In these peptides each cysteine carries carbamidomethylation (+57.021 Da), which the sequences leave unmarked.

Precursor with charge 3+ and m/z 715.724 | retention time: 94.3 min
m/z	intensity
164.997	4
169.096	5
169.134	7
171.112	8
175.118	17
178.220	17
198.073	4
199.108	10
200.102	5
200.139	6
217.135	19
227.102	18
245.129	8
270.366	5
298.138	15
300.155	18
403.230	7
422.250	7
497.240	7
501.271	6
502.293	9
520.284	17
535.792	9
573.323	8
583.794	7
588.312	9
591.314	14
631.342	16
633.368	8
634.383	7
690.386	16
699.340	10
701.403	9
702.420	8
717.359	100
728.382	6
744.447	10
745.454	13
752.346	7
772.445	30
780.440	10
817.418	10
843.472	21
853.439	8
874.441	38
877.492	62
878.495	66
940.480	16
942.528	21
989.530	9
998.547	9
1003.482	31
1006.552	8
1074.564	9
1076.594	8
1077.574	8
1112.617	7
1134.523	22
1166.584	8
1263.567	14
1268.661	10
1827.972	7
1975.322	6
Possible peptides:
1. APPRPGPVPEAAQPFLFTPR [0.99]
Elemental formula: C101H153N27O25
Monoisotopic mass: 2144.1531 Da
Bond coverage: 10 of 19
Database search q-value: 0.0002
Protein: Myosin-14 (MYH14, Q7Z406)
Location: 13-32
Order not fixed by the main ion series: A1-P2, P3-R4, P5-V8, P9-E10, A12-Q13, F17-P19
Assigned peaks:
y1	175.12
y4	520.28
y5	633.37
y6	780.44
y7	877.49
y9	1076.59
b2	169.10
b4	422.25
b8	772.45
b10	998.55
b13	1268.66
y13-NH3²⁺	728.38
a8	744.45
int PEA	298.14
y7 13C	878.50

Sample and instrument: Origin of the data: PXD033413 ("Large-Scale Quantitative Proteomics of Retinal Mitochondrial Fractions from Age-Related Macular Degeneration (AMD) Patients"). Sample origin: Homo sapiens. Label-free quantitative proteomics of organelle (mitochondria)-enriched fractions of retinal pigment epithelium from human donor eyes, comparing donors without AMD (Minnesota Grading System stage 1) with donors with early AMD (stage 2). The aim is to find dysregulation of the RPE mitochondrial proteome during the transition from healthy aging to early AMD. Digestion protease: trypsin. MS instrument: Orbitrap Fusion Lumos.